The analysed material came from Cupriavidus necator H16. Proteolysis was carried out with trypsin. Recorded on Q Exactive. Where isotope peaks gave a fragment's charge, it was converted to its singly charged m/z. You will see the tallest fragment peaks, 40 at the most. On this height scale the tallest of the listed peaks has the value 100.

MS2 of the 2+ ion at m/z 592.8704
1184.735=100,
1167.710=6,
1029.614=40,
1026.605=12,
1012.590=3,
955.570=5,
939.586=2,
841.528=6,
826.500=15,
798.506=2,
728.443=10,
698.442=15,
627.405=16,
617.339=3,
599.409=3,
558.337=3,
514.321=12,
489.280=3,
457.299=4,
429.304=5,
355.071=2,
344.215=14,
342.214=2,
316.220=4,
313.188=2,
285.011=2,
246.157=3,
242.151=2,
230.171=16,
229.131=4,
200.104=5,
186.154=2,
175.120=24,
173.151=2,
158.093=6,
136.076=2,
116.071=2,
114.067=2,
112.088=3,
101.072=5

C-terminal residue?
Arginine [R].

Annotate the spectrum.
immonium Q = 101.072; immonium R-NH3 = 112.088; y1-NH3 = 158.093; y1 = 175.120; y2-NH3 = 229.131; tag ion = 230.171; int(GIA) = 242.151; y2 = 246.157; int(IAQ) = 313.188; a1 = 316.220; y3-NH3 = 342.214; b1 = 344.215; a2 = 429.304; b2 = 457.299; b3 = 514.321; y5 = 558.337; a4 = 599.409; b4 = 627.405; b5 = 698.442; y7 = 728.443; a6 = 798.506; b6 = 826.500; y8 = 841.528; b7 = 939.586; p = 1184.735

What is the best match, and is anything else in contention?
(tmt)-NIGIAQIAR
Est. probability: 0.99

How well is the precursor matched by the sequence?
Compared with the calculated m/z (592.8693), the error amounts to +1.9 ppm.